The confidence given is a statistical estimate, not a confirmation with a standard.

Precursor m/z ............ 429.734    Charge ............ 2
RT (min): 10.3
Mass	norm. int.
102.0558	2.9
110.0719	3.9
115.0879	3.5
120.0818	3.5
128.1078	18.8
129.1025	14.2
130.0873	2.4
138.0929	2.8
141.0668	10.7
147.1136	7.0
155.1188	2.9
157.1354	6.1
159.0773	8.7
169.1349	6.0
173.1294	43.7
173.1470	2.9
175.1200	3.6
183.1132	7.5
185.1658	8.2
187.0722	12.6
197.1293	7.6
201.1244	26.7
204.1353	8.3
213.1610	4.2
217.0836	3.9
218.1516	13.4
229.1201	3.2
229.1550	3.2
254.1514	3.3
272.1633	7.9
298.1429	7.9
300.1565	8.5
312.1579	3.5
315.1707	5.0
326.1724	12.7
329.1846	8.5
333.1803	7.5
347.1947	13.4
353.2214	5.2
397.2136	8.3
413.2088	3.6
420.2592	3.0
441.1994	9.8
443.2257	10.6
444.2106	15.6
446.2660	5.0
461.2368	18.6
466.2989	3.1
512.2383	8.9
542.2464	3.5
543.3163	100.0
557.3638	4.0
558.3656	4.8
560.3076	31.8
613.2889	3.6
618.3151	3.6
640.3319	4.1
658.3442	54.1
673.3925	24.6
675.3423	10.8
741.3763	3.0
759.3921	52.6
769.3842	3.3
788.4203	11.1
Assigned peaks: 147.1136 [y1]; 218.1516 [y2]; 347.1947 [y3]; 446.2660 [y4]; 543.3163 [y5]; 272.1633 [y5(2+)]; 658.3442 [y6]; 759.3921 [y7]; 201.1244 [b2]; 413.2088 [b4]; 129.1025 [y1-18]; 130.0873 [y1-17]; 329.1846 [y3-18]; 640.3319 [y6-18]; 741.3763 [y7-18]; 183.1132 [b2-18]; 298.1429 [b3-18]; 173.1294 [a2]; 169.1349 [int(PV-28)]; 197.1293 [int(PV)]; 217.0836 [int(TD)]; 229.1201 [int(VE)]; 300.1565 [int(VEA)]; 312.1579 [int(DPV)]; 326.1724 [int(PVE)]; 397.2136 [int(PVEA)]; 441.1994 [int(DPVE)]; 102.0558 [immonium E]
Candidates, best first:
1. VTDPVEAK: 0.99
Elemental formula: C37H63N9O14
Calculated mass: 857.4494 Da
Matched intensity: 61%
Bonds covered: 7 of 7
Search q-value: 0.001
Precursor neutral mass: 857.453 Da
Order taken from the database: none

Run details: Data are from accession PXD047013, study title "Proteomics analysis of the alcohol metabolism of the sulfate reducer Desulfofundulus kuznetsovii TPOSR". The sample under study is from Desulfofundulus sp. TPOSR. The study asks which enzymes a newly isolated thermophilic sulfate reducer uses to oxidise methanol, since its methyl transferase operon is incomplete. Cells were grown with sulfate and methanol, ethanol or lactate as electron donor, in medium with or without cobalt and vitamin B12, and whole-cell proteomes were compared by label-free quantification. Experimental condition: strain: TPOSR (DSM 110707); genome: GCF_011393055.1; material: cells; treatment: methanol (20 mM) as electron donor; time: mid-exponential phase. Protease for the digest: trypsin. Spectra were acquired by HCD fragmentation; the instrument was Orbitrap Exploris 480.